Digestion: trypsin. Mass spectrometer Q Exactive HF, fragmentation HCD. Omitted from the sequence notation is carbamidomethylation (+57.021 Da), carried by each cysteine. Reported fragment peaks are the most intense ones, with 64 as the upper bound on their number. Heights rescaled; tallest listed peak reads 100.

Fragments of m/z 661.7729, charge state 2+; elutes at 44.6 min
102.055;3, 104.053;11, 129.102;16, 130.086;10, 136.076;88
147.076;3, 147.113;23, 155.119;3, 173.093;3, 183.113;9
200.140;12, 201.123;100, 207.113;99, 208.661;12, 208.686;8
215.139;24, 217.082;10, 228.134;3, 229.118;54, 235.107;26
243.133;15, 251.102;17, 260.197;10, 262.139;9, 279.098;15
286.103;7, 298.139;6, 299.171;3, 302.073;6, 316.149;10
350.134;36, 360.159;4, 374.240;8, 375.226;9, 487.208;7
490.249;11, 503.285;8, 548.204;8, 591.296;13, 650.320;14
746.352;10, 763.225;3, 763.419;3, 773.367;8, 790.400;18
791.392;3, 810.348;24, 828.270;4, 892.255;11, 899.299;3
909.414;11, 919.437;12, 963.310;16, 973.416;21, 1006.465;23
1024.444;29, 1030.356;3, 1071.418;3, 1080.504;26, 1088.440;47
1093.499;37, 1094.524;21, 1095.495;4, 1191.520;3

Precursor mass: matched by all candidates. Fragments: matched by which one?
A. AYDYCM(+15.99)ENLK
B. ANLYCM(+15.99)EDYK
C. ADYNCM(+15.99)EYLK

A, sequence AYDYCM(+15.99)ENLK. Matching the b and y ions to the spectrum gives 11 for A, 2 for B and 5 for C.

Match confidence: confident
Labelled peaks: Imm-E at 102.055; Imm-M at 104.053; y1-H2O at 129.102; y1-NH3 at 130.086; Imm-Y at 136.076; y1 at 147.113; int NL-CO at 200.140; a2 at 207.113; int NL at 228.134; b2 at 235.107; int YD-CO at 251.102; y2 at 260.197; int YD at 279.098; b3 at 350.134; y3 at 374.240; y7++ at 487.208; y4 at 503.285; y5 at 650.320; y6-CH4SO at 746.352; y6 at 810.348; y7-CH4SO at 909.414; y7 at 973.416; y8-CH4SO at 1024.444; y8-NH3 at 1071.418; y8 at 1088.440